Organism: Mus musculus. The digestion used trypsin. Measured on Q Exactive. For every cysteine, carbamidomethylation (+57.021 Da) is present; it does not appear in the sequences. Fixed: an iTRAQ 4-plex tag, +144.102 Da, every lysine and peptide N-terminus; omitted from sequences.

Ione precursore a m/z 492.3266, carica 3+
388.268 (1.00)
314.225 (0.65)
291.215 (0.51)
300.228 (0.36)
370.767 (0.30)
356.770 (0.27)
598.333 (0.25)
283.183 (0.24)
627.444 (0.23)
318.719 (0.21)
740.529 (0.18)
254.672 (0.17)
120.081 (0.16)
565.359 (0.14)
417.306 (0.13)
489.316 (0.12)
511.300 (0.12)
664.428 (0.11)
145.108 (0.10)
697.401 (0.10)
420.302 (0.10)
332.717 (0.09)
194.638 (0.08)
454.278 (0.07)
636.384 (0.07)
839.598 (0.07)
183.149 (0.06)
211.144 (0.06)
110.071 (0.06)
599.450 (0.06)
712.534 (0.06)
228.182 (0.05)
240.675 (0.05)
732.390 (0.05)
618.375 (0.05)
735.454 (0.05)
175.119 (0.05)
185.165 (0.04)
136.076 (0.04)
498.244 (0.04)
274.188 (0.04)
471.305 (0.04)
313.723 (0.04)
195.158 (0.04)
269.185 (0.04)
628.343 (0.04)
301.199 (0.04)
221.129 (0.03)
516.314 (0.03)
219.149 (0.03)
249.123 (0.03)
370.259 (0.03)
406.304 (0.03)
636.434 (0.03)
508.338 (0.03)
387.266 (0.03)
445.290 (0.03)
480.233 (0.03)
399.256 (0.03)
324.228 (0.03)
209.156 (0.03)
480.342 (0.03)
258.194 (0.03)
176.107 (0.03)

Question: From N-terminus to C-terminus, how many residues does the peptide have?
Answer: 9 residues in total.

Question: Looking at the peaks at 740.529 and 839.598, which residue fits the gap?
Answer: For a gap of 99.069, the match is valine (V), with residue mass 99.068.

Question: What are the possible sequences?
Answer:
- KPLIVFTPK (0.99)

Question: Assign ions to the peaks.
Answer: 120.08 F immonium, 145.11 cleaved tag, 183.15 internal PL-CO, 194.64 y2^2, 209.16 b1^2, 211.14 internal PL, 221.13 internal FT-CO, 249.12 internal FT, 274.19 y1-NH3, 291.22 y1, 314.23 b3^2, 324.23 internal PLI, 370.26 y2-H2O, 370.77 b4^2, 388.27 y2, 417.31 b1, 420.30 b5^2, 471.31 y3-H2O, 489.32 y3, 599.45 a3, 618.38 y4-H2O, 627.44 b3, 636.38 y4, 712.53 a4, 735.45 y5, 740.53 b4, 839.60 b5

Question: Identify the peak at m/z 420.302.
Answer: m/z 420.302, ion b5^2, the first 5 residues (KPLIV), charge 2+.

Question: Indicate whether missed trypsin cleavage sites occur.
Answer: Missed sites: 0.